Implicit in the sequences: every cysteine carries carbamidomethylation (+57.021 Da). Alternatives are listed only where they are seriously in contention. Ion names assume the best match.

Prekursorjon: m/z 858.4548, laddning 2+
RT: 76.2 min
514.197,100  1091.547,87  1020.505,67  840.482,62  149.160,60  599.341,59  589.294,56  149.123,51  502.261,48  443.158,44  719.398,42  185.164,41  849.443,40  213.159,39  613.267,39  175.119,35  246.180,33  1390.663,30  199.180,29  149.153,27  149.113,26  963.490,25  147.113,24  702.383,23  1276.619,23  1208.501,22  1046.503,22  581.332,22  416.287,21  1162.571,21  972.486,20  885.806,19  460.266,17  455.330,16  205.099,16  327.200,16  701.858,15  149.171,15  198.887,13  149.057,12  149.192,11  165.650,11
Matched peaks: y1 175.119, a2 185.164, b2 213.159, internal VIN 327.200, y4 502.261, y5 589.294, y6 702.383, y7 849.443, y8 963.490, y9 1020.505, y10 1091.547, y11 1162.571, y12 1276.619, y13 1390.663
Proposed peptides:
  IVINNAAGNFISPTER [99%]
Molecular formula: C75H122N22O24
Share of listed intensity explained: 39%
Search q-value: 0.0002
Protein: 2,4-dienoyl-CoA reductase [(3E)-enoyl-CoA-producing], mitochondrial (DECR1, Q16698)
Location: 140-155
Protein's organism: Homo sapiens
Neutral mass: 1714.895 Da
Peptide ends: one end was not made by the enzyme
Residues whose order the peaks leave open: I1-V2, P13-E15

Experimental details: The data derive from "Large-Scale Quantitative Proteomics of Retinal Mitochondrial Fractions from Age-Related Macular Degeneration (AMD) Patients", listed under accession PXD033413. Sample source (organism): Homo sapiens. Sample conditions: material: retinal pigment epithelium, organelle-enriched fraction; clinical group: early AMD (Minnesota Grading System stage 2). Proteins were subjected to digestion with trypsin. The experiment used Orbitrap Fusion Lumos as its mass spectrometer.